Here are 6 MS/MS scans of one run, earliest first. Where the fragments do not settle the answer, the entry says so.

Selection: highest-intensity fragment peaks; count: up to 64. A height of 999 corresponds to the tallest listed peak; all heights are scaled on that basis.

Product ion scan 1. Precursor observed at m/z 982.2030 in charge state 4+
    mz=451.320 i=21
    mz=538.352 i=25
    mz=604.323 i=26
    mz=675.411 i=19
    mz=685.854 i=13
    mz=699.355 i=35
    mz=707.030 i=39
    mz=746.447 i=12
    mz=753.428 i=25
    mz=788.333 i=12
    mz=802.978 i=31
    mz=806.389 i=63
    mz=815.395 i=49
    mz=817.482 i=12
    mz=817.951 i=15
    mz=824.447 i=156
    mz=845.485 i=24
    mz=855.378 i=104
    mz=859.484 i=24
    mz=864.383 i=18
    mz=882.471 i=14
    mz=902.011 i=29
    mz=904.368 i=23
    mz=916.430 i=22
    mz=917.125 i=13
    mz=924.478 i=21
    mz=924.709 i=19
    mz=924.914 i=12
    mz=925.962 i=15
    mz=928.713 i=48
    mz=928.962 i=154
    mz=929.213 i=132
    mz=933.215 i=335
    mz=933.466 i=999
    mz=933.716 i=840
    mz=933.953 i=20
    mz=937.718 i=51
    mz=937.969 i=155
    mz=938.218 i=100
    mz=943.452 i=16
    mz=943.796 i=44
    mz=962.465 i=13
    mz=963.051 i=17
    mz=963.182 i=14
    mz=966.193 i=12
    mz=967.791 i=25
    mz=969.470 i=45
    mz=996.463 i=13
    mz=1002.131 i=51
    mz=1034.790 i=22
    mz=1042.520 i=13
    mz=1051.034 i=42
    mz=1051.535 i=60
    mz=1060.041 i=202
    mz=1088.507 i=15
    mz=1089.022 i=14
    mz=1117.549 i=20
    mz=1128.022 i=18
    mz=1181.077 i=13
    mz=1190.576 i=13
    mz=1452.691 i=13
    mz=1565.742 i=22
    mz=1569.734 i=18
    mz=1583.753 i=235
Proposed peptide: [TMTpro]-LYQDTRGS[Phospho]YGS[Phospho]DPEEEEYRQQLAAHSK[TMTpro] - 0.60; else [TMTpro]-LYQDT[Phospho]RGSYGS[Phospho]DPEEEEYRQQLAAHSK[TMTpro] - 0.25; else [TMTpro]-LYQDTRGS[Phospho]Y[Phospho]GSDPEEEEYRQQLAAHSK[TMTpro] - 0.05
Localization is not certain.
Source protein: Tight junction protein 2 (Tjp2, Q9Z0U1)
Ions assigned, assuming the first: y(15)++ at 1060.041 | b(4)+ at 824.447 | b(12)-H3PO4++ at 855.378 | y(15)-NH3++ at 1051.535 | y(15)-H2O++ at 1051.034 | y(15)+++ at 707.030 | b(8)-H3PO4++ at 604.323 | y(10)++ at 753.428 | y(2)+ at 538.352 | b(12)++ at 904.368 | y(23)+++ at 1034.790 | y(1)+ at 451.320 | y(16)++ at 1117.549 | y(3)+ at 675.411 | y(11)++ at 817.951 | y(12)++ at 882.471 | b(9)-H3PO4++ at 685.854 | y(4)+ at 746.447 | y(5)+ at 817.482

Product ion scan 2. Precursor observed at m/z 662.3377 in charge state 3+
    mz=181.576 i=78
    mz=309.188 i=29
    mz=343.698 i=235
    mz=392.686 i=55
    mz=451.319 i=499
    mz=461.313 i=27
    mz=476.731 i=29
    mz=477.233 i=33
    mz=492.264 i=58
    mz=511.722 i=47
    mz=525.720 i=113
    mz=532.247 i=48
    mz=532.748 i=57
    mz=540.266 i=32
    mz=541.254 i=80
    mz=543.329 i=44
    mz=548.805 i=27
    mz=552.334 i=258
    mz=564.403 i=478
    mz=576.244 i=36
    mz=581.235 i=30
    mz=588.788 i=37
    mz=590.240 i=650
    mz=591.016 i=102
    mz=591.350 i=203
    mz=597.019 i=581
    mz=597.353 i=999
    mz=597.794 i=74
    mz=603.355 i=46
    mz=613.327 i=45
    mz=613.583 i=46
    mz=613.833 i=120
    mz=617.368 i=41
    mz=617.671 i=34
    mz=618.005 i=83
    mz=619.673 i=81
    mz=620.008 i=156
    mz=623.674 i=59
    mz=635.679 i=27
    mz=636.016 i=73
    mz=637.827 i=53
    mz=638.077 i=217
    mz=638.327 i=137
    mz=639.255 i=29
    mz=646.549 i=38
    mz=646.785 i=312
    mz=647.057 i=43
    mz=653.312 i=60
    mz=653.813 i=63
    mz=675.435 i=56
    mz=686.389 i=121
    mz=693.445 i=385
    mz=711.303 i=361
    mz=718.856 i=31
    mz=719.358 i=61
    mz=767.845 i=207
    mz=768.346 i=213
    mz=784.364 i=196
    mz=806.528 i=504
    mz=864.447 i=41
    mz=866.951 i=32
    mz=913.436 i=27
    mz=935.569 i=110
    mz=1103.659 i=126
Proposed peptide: [TMTpro]-RS[Phospho]SS[Phospho]PAELELK[TMTpro] - 0.50; else [TMTpro]-RSS[Phospho]S[Phospho]PAELELK[TMTpro] - 0.45
Localization is not certain.
Source protein: Ral GTPase-activating protein subunit alpha-2 (Ralgapa2, A3KGS3)
Ions assigned, assuming the first: b(7)++ at 590.240 | y(4)+ at 806.528 | y(1)+ at 451.319 | y(2)+ at 564.403 | y(3)+ at 693.445 | b(9)++ at 711.303 | b(8)++ at 646.785 | y(7)++ at 552.334 | b(10)++ iso1 at 768.346 | b(10)++ at 767.845 | b(4)-H3PO4+ at 784.364 | y(7)+ at 1103.659 | b(6)++ at 525.720 | y(5)+ at 935.569 | b(7)-H3PO4++ at 541.254 | b(8)-H3PO4++ at 597.794 | y(3)-H2O+ at 675.435 | b(4)-H3PO4++ at 392.686 | y(7)-H2O++ at 543.329 | b(3)-H3PO4+ at 617.368 | b(6)-H3PO4++ iso1 at 477.233 | internal-PAELE at 540.266 | b(10)-H3PO4++ at 718.856 | b(7)-H2O++ at 581.235 | b(3)-H3PO4++ at 309.188 | b(6)-H3PO4++ at 476.731 | b(1)+ at 461.313

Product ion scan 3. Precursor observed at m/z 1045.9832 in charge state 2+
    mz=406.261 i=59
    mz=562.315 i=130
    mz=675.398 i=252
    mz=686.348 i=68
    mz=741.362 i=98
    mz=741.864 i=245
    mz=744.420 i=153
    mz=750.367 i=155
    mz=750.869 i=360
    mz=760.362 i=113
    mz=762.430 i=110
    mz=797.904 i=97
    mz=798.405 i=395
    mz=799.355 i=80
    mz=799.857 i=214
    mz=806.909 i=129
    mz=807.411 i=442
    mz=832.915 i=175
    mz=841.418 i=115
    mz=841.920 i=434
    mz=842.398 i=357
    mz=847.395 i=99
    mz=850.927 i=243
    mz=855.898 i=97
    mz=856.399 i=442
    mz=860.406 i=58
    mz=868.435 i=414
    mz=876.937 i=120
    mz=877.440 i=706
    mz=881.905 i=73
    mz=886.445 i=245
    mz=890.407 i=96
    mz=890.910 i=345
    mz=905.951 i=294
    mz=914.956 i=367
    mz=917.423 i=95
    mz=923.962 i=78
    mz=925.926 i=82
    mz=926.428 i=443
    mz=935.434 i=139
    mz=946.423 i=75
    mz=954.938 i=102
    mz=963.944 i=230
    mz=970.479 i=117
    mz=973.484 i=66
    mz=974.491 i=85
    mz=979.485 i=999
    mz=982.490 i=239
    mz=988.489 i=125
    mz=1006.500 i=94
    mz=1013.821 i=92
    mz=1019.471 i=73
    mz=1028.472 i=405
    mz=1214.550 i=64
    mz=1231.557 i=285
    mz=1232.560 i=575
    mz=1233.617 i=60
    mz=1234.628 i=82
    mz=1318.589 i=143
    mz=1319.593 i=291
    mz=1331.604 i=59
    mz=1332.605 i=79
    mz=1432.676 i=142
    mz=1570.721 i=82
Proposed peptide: [TMTpro]-TSS[Phospho]ISPSTGEHELSAGF - 0.55; else [TMTpro]-TS[Phospho]SISPSTGEHELSAGF - 0.45
Localization is not certain.
Source protein: C-C chemokine receptor type 1 (Ccr1, P51675)
Ions assigned, assuming the first: b(5)-H2O+ at 842.398 | y(12)+ at 1231.557 | b(4)-H3PO4+ at 675.398 | b(12)-H3PO4++ at 750.367 | y(13)+ at 1318.589 | b(3)-H3PO4+ at 562.315 | b(13)-H3PO4++ at 806.909 | y(7)+ at 760.362 | b(5)-H3PO4+ at 762.430 | b(13)++ at 855.898 | b(14)-H2O++ at 890.407 | b(15)-H2O++ at 925.926 | b(10)-H3PO4+ iso1 at 1234.628 | b(12)++ at 799.355 | b(10)+ iso1 at 1332.605 | y(9)+ at 946.423 | b(10)-H3PO4+ at 1233.617 | b(10)+ at 1331.604 | b(1)+ at 406.261 | b(5)+ at 860.406

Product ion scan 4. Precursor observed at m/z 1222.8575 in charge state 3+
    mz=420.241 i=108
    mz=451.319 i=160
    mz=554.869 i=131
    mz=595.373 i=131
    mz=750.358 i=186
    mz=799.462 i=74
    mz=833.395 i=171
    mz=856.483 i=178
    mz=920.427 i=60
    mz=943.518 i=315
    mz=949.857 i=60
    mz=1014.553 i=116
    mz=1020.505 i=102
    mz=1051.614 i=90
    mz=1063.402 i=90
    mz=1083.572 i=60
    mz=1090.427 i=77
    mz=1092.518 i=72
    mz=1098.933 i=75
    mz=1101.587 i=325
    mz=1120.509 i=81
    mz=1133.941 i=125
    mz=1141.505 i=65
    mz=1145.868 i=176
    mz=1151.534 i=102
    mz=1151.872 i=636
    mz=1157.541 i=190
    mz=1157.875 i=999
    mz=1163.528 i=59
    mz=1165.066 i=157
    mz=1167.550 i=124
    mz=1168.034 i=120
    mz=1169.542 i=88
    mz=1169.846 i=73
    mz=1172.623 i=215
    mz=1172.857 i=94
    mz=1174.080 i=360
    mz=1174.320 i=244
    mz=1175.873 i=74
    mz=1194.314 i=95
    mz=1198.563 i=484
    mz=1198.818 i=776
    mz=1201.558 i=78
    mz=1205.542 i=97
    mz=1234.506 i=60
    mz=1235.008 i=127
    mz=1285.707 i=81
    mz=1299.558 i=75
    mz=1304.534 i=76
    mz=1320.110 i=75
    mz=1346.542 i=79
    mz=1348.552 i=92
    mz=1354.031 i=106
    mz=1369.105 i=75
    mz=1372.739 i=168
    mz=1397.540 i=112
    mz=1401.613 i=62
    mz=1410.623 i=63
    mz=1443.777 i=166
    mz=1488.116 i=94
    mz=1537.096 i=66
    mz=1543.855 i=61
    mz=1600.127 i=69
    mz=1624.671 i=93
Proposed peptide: [TMTpro]-DSQDTS[Phospho]AEQS[Phospho]DHDDEVASLASASGGFGSK[TMTpro] - 0.65; else [TMTpro]-DSQDT[Phospho]SAEQS[Phospho]DHDDEVASLASASGGFGSK[TMTpro] - 0.35
Localization is not certain.
Source protein: Enhancer of mRNA-decapping protein 4 (Edc4, Q3UJB9)
Ions assigned, assuming the first: y(9)+ at 1101.587 | y(7)+ at 943.518 | y(10)+ at 1172.623 | b(4)+ at 750.358 | y(6)+ at 856.483 | b(5)-H2O+ at 833.395 | y(12)+ at 1372.739 | y(13)+ at 1443.777 | y(1)+ at 451.319 | y(3)+ at 595.373 | b(20)-H3PO4++ iso1 at 1235.008 | y(8)+ at 1014.553 | b(23)-NH3++ at 1397.540 | b(1)+ at 420.241 | b(16)-H3PO4++ at 1063.402 | y(11)+ at 1285.707 | b(8)-H3PO4+ at 1120.509 | b(9)+ at 1346.542 | b(17)-H3PO4++ at 1098.933 | y(5)+ at 799.462 | b(28)-NH3++ at 1600.127 | b(20)-H3PO4++ at 1234.506 | y(9)-H2O+ at 1083.572 | b(6)-H3PO4+ at 920.427

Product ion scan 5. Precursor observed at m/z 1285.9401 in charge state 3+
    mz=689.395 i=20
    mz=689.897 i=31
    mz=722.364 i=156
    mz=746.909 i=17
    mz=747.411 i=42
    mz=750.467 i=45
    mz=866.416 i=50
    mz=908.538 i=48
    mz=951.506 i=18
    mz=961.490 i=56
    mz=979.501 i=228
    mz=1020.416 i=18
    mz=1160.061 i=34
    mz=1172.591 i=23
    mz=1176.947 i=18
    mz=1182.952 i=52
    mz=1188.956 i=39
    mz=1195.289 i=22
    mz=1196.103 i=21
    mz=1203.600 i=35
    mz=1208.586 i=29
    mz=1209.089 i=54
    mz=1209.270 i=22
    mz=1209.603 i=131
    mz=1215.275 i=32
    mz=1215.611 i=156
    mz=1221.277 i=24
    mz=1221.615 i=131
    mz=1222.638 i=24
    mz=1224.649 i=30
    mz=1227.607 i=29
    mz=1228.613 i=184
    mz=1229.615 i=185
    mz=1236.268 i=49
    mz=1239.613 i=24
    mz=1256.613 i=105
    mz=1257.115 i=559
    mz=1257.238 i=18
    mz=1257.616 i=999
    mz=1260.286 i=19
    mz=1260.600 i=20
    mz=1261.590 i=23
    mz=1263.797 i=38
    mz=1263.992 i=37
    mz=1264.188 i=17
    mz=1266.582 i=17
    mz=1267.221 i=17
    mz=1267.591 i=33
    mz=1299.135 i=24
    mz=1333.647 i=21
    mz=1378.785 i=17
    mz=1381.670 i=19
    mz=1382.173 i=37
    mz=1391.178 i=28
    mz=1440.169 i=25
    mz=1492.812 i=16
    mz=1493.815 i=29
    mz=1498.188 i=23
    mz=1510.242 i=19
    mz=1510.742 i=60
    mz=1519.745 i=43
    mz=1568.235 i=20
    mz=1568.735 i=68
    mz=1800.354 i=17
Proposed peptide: [TMTpro]-SSGADGSLPST[Phospho]PPPPEEEEDDLYRQSLEIISR - 0.35; else [TMTpro]-SSGADGSLPS[Phospho]TPPPPEEEEDDLYRQSLEIISR - 0.25; else something unlisted - 0.40
Localization is not certain.
Ions assigned, assuming the first: b(8)+ at 979.501 | b(5)+ at 722.364 | y(21)++ at 1256.613 | b(8)-H2O+ at 961.490 | b(7)+ at 866.416 | y(11)++ iso1 at 689.897 | y(12)+ iso1 at 1493.815 | y(11)++ at 689.395 | a(8)+ at 951.506 | y(12)++ at 746.909 | y(12)+ at 1492.812

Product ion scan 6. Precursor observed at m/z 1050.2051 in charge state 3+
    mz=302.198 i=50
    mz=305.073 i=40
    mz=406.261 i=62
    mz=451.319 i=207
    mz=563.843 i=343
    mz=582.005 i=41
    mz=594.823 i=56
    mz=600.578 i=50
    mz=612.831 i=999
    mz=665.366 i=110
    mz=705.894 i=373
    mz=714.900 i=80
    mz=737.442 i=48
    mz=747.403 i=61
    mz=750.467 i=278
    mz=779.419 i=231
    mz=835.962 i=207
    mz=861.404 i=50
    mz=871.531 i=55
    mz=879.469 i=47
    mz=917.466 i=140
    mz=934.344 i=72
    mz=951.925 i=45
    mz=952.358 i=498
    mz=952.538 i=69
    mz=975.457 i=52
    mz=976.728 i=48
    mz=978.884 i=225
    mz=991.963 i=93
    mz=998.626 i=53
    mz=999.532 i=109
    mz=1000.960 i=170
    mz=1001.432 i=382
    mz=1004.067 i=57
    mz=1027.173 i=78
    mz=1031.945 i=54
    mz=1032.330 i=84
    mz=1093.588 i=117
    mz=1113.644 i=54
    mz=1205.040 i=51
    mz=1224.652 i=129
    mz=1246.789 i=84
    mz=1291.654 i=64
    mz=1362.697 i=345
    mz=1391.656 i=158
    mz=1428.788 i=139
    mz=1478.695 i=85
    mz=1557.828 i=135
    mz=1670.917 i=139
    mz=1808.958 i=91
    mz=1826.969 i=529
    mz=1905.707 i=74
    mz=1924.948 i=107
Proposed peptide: [TMTpro]-TPSPLALEDTVELSS[Phospho]PPLS[Phospho]PTTK[TMTpro] - 0.95
Intensity explained: 45%; Bonds covered: 10 of 22; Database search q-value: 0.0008; Source protein: Lymphocyte-specific protein 1 (Lsp1, P19973)
Ions assigned: y(8)++ at 612.831 | b(15)-H3PO4+ at 1826.969 | y(8)-H3PO4++ at 563.843 | y(4)+ at 750.467 | y(1)+ at 451.319 | y(9)+ at 1391.656 | y(5)+ at 917.466 | b(13)+ at 1670.917 | b(11)+ at 1428.788 | b(12)+ at 1557.828 | y(8)+ at 1224.652 | b(15)+ at 1924.948 | y(10)+ at 1478.695 | b(1)+ at 406.261 | y(11)-H3PO4++ at 747.403 | b(8)+ at 1113.644

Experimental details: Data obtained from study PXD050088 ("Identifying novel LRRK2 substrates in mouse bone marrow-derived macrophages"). Sample origin: Mus musculus. The study asks how the Parkinson's disease-linked LRRK2 G2019S variant, and a kinase-dead D1994A mutant, change LRRK2 substrate phosphorylation in mouse bone marrow-derived macrophages after lysosomal damage. Wild-type and mutant macrophages, untreated or treated with LLOMe, were compared by TMTpro 16-plex proteomics and phosphoproteomics with four replicates per condition. Cells lysed in urea buffer, reduced, alkylated, digested with LysC and trypsin, TMTpro 16-plex labelled and pooled. Phosphopeptides enriched by sequential metal oxide affinity chromatography (SMOAC), basic reversed-phase fractionated, analysed on an Orbitrap Eclipse with HCD MS2 or SPS MS3. The sample: material: bone marrow-derived macrophages. The protease used was trypsin. Which instrument and fragmentation? Orbitrap Eclipse and CID.